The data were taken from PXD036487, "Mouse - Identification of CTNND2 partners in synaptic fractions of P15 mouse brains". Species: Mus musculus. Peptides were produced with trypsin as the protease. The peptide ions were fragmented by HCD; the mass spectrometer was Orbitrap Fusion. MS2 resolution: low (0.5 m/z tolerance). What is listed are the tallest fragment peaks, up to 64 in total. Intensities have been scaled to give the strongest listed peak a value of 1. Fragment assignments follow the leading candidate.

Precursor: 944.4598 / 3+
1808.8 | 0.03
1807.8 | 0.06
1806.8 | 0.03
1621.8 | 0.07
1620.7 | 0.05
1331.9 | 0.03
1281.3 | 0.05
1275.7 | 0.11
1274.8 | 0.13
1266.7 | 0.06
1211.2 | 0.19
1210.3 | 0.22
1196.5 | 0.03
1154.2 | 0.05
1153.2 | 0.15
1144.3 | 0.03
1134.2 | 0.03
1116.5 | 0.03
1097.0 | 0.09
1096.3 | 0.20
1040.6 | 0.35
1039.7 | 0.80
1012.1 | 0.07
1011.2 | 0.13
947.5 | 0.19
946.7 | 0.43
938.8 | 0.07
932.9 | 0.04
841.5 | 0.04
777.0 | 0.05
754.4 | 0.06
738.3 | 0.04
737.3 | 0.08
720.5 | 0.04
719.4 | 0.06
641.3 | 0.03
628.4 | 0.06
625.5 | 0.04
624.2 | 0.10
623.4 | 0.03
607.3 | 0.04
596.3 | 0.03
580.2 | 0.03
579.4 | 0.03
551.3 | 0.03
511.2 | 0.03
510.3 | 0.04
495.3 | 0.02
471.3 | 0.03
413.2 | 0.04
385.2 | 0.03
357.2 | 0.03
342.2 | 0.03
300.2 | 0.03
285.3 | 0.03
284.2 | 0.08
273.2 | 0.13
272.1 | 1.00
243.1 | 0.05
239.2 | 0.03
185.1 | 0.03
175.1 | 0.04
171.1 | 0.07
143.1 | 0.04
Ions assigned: {"y1 +R": 175.1, "y2 +P": 272.1, "y5 +LQD": 628.4, "y11^2": 719.4, "y12^2 +D": 777.0, "y13^2 +E": 841.5, "y15^2 +PI": 946.7, "y16^2 +E": 1011.2, "y17^2 +G": 1039.7, "y18^2 +L": 1096.3, "y19^2 +N": 1153.2, "y20^2 +N": 1210.3, "y21^2 +E": 1274.8, "b2 +GL": 171.1, "b3 +L": 284.2, "b4 +E": 413.2, "b6 +NN": 641.3, "b7 +L": 754.4, "b5-NH3": 510.3, "b6-H2O": 623.4, "b6-NH3": 624.2, "b7-NH3": 737.3, "a2": 143.1, "a4": 385.2, "b7-NH3 iso1": 738.3}
Leading candidate: GLLENNLGEPIEDFMRPYDLQDPR
Conf.: 0.99
Theoretical neutral mass: 2830.3596 Da
Bond coverage: 14 of 23
Neutral mass: 2830.358 Da
Order taken from the database: G1-L2, P10-I11, F14-D19, L20-D22